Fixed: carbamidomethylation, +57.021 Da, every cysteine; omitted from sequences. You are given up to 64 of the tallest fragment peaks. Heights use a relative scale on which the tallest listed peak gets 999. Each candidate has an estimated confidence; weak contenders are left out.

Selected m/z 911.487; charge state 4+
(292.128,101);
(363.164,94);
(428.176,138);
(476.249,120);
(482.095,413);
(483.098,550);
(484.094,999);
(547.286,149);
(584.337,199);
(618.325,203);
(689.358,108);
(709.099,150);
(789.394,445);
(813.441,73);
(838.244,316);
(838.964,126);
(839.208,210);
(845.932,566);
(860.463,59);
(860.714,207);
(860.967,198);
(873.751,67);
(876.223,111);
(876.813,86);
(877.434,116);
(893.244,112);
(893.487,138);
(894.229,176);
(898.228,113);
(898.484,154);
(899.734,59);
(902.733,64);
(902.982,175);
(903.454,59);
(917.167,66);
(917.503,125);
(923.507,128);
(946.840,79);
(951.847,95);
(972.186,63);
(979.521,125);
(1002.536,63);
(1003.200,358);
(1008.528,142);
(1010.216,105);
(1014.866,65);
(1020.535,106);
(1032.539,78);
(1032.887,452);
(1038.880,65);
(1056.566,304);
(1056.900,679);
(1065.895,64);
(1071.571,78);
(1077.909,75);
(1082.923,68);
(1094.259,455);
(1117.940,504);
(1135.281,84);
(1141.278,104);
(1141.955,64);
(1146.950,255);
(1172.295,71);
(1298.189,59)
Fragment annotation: y2 at 292.128, y3 at 363.164, y4 at 476.249, y5 at 547.286, b7 at 584.337, y6 at 618.325, y7 at 689.358, b10 at 813.441, y26 3+ at 876.813, y9 at 877.434, b30 3+ at 951.847, y31 3+ at 1020.535, b33 3+ at 1032.887, b34 3+ at 1056.566, b34 3+ M+1 at 1056.900, b35 3+ at 1094.259, b36 3+ at 1117.940, b37 3+ at 1146.950
Candidate: AAISAVAGATDSPGVRDALTTLVKSLQTASTAAAIASW, probability 90%
Mods: none; Explained intensity: 35%; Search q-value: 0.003; Species: Chlamydomonas reinhardtii; Order taken from the database: A1-A7, G8-T10, D11-S12, P13-A29

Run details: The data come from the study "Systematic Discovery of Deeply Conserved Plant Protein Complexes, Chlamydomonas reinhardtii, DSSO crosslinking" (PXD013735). Taxonomy: Chlamydomonas reinhardtii. Co-fractionation and crosslinking mass spectrometry to discover conserved protein complexes in Chlamydomonas reinhardtii. A native cell extract was separated by size exclusion chromatography. Each fraction was crosslinked with DSSO and digested with trypsin or chymotrypsin, and each digest was run twice. Experimental condition: run type: fraction series; strain: UTEX 90; material: whole-cell native extract; treatment: DSSO crosslinking (0.5 mM, 1 hour); extract: size exclusion chromatography fraction of native extract; fraction: SEC fraction 19. Protease: chymotrypsin. Spectra were acquired by CID fragmentation; the instrument was Orbitrap Fusion Lumos.